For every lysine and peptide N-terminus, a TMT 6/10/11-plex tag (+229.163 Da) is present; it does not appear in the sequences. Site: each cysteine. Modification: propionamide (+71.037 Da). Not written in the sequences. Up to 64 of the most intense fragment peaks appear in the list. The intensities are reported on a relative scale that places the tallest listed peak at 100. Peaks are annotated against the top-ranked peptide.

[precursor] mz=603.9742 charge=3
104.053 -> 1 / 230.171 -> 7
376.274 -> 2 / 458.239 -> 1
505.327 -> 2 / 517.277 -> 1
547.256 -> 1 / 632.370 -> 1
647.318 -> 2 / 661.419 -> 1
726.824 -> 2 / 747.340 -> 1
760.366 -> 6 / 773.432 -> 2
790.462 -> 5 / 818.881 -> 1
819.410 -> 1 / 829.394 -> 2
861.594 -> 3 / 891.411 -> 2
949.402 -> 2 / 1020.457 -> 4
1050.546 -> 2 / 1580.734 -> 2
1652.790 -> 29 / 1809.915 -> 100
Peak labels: [(376.274, "y1"), (505.327, "y2"), (661.419, "y3"), (790.462, "y4"), (1050.546, "y6"), (647.318, "y9²⁺"), (517.277, "b3"), (760.366, "b6"), (891.411, "b7"), (1020.457, "b8"), (773.432, "y4-NH3"), (1809.915, "prec"), (104.053, "immonium M"), (230.171, "cleaved tag")]
Sequence: SAEGGEMEEREK
Estimated confidence: firm
Elemental formula: C68[13C]8H126N18[15N]2O28S
Calculated monoisotopic mass: 1808.8980 Da
Mass error: +1.5 ppm
Explained intensity: 74%
Backbone bonds with an ion: 7 of 11
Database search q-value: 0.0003
From protein: Calcium-transporting ATPase (Atp2b3, Q0VF55)
Protein's organism: Mus musculus
Measured neutral mass: 1808.901 Da

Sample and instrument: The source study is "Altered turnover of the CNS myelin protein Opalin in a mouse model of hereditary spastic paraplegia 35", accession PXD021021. The specimen is from Mus musculus. Sample details: material: brain myelin; mixed conditions: wild type and FA2H knockout at 6, 13 and 17 months. Digestion protease: trypsin. The data come from LTQ Orbitrap Velos. Note that fragments of known charge are reported as if singly charged.